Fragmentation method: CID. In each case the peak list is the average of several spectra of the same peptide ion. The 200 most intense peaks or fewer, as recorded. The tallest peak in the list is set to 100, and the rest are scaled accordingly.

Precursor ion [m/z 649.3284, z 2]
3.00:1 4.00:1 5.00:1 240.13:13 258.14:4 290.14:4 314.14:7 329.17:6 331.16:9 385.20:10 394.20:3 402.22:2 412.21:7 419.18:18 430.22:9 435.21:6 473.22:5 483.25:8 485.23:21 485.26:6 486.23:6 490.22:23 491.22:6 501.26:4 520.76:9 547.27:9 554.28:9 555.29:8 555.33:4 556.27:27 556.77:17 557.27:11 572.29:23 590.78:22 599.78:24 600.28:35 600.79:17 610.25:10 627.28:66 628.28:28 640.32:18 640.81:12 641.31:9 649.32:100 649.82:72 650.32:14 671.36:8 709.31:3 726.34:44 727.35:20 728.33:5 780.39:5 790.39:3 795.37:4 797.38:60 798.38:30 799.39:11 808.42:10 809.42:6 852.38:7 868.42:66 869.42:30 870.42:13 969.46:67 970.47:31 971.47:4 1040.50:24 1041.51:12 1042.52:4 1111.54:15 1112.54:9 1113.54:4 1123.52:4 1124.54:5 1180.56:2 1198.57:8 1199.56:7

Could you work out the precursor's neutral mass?
1296.642 Da, where the mass equals 2 times (m/z − 1.00728).

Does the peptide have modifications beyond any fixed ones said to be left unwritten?
None to report.

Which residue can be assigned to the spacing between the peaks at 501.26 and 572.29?
The step is 71.03; alanine (A) has residue mass 71.04 and matches it.

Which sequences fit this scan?
VSAATAAVHAEDR (99%)

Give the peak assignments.
649.32 -> precursor++, 649.82 -> precursor++ 13C, 969.46 -> y_9, 627.28 -> y_5, 868.42 -> y_8, 797.38 -> y_7, 726.34 -> y_6, 600.28 -> y_12++ 13C, 970.47 -> y_9 13C, 798.38 -> y_7 13C, 869.42 -> y_8 13C, 628.28 -> y_5 13C, 556.27 -> y_11++, 1040.50 -> y_10, 599.78 -> y_12++, 572.29 -> b_7, 490.22 -> y_4, 590.78 -> y_12-H2O++, 485.23 -> y_9++, 727.35 -> y_6 13C, 640.32 -> precursor-H2O++, 419.18 -> y_3, 600.79 -> y_12++ 13C2, 556.77 -> y_11++ 13C, 1111.54 -> y_11, 650.32 -> precursor++ 13C2, 870.42 -> y_8 13C2, 240.13 -> b_3-H2O, 640.81 -> precursor-NH3++, 1041.51 -> y_10 13C, 557.27 -> y_11++ 13C2, 799.39 -> y_7 13C2, 610.25 -> y_5-NH3, 808.42 -> b_9, 430.22 -> b_5, 547.27 -> y_11-H2O++, 520.76 -> y_10++, 331.16 -> internal-SAAT, 641.31 -> precursor-NH3++ 13C, 554.28 -> b_7-H2O, 1112.54 -> y_11 13C, 1198.57 -> y_12, 671.36 -> b_8, 483.25 -> b_6-H2O, 412.21 -> b_5-H2O, 1199.56 -> y_12 13C, 809.42 -> b_9 13C, 329.17 -> b_4, 491.22 -> y_4 13C, 1113.54 -> y_11 13C2, 971.47 -> y_9 13C2, 290.14 -> y_2, 258.14 -> b_3, 1042.52 -> y_10 13C2, 501.26 -> b_6, 1123.52 -> b_12, 709.31 -> y_6-NH3, 790.39 -> b_9-H2O, 402.22 -> a_5, 1180.56 -> y_12-H2O